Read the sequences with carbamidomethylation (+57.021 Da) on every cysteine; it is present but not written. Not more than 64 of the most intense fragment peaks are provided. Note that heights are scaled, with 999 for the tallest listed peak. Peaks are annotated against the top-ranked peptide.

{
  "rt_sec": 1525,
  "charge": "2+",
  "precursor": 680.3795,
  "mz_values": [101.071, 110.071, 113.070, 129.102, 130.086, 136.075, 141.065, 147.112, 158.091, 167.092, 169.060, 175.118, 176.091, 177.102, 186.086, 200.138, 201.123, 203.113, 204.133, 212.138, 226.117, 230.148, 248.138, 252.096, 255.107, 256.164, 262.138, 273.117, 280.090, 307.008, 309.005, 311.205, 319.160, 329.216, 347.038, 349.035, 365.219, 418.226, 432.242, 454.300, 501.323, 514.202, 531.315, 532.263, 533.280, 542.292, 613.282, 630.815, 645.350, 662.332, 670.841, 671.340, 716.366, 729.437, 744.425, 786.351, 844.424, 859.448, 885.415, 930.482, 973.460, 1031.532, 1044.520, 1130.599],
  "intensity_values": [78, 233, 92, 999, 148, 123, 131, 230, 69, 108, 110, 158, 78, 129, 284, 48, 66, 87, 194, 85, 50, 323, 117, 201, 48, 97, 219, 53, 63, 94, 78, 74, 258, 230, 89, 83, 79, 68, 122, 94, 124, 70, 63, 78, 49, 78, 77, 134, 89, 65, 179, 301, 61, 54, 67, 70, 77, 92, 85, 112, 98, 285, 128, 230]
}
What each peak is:
| m/z | ion |
|---|---|
| 129.102 | y1-H2O |
| 130.086 | y1-NH3 |
| 147.112 | y1 |
| 212.138 | b2-H2O |
| 230.148 | b2 |
| 311.205 | b3-H2O |
| 329.216 | b3 |
| 418.226 | y4 |
| 532.263 | y5 |
| 645.350 | y6 |
| 744.425 | y7 |
| 859.448 | y8 |
| 930.482 | y9 |
| 1031.532 | y10 |
| 1130.599 | y11 |
Candidates, best first: {"TKVTADVINAAEK": "almost certain"}
Theoretical neutral mass: 1358.7405 Da | Matched intensity: 36% | Backbone bonds with an ion: 9 of 12 | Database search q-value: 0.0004 | From protein: D-3-phosphoglycerate dehydrogenase (PHGDH, O43175) | Position in protein: 57-69 | Protein's organism: Homo sapiens | Measured neutral mass: 1358.744 Da | Order not shown by the fragments: T1-K2, A10-E12

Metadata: The sample was obtained from Homo sapiens. Conditions of this sample: strain: HepG2; material: cell lysate; genotype: stable expression of FLAG-tagged CAD; treatment: pull-down with bait FLAG-CAD; extract: anti-FLAG M2 affinity purification, on-bead tryptic digest. Protein cleavage by trypsin. Measured on Q Exactive (HCD).